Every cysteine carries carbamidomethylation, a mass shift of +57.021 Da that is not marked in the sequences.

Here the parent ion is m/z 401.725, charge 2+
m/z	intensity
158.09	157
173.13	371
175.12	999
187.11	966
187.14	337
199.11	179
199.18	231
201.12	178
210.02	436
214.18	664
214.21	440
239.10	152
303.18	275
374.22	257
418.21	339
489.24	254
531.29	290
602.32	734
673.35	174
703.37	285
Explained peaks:
175.12  y1 +R
303.18  y2 +Q
374.22  y3 +A
489.24  y4 +D
602.32  y5 +L
703.37  y6 +T
201.12  b2 +VT
158.09  y1-NH3
173.13  a2
What it could be:
1. VTLDAQR	0.99
Calculated mass: 801.4345 Da
Share of listed intensity explained: 45%
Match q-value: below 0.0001
Order taken from the database: none

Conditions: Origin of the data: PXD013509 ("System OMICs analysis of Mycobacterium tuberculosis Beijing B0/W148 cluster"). The biological source of the sample is Mycobacterium tuberculosis. The sample: material: cells; medium: Middlebrook 7H9 with OADC; extract: whole-cell lysate, in-gel trypsin digest. The proteins had been digested by trypsin. The measurements were made on Q Exactive.